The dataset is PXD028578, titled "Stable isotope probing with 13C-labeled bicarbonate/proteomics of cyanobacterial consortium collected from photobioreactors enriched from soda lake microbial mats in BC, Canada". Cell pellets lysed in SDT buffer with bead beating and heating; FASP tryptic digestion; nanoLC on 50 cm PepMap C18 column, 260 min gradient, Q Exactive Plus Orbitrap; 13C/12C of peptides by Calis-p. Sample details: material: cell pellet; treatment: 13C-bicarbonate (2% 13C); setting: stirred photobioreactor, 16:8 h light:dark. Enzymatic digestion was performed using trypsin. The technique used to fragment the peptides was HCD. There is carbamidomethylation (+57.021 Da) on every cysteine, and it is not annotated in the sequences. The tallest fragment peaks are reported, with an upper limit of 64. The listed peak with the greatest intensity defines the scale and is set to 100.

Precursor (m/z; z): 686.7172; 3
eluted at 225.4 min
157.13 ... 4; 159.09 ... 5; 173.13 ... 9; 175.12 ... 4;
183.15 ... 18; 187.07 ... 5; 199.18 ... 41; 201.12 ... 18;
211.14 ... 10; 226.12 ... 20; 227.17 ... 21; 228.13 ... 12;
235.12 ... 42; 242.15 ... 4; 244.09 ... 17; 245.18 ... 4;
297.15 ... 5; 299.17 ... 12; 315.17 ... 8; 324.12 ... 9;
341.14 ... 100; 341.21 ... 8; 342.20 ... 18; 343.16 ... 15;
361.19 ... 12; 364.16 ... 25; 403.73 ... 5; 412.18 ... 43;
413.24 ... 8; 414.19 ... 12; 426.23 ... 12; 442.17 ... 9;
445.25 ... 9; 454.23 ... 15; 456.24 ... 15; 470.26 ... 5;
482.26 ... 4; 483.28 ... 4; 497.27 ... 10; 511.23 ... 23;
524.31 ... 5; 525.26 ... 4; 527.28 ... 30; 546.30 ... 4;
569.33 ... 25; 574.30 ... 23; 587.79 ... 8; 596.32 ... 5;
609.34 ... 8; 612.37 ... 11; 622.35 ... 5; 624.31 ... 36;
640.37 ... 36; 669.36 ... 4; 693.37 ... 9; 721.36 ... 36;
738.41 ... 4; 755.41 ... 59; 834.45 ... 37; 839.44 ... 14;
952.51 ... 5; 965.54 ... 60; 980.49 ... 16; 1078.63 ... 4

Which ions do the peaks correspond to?
ion	m/z
y2 +IL	245.18
y6	755.41
y8 +PL	965.54
y8^2	483.28
y9 +I	1078.63
b2 +LL	227.17
b3 +D	342.20
b4 +A	413.24
b5 +G	470.26
b6 +V	569.33
b7 +A	640.37
b10 +PQD	980.49
b7-H2O	622.35
a2	199.18
a7	612.37
a10	952.51
int(AGV)	228.13
int(DAG)	244.09
int(APQ)	297.15
int(AGVA)	299.17
int(PQD)	341.14
int(DAGV)	343.16
int(PHE)	364.16
int(APQD)	412.18
int(PLPH)	445.25
int(PHEF)	511.23
int(PLPHE)	574.30
int(PHEFI)	624.31
int(PLPHEF)	721.36

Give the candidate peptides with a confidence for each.
LLDAGVAPQDIPLPHEFIL
Chance of being right: 99%
Next best: nothing close

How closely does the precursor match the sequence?
Compared with the calculated m/z (686.7139), the error amounts to +4.9 ppm.

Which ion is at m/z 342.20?
Assignment for m/z 342.20: b3, i.e. the first 3 residues (LLD), charge 1+.

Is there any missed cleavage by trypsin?
No, none.

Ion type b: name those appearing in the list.
b2, b3, b4, b5, b6, b7 and b10.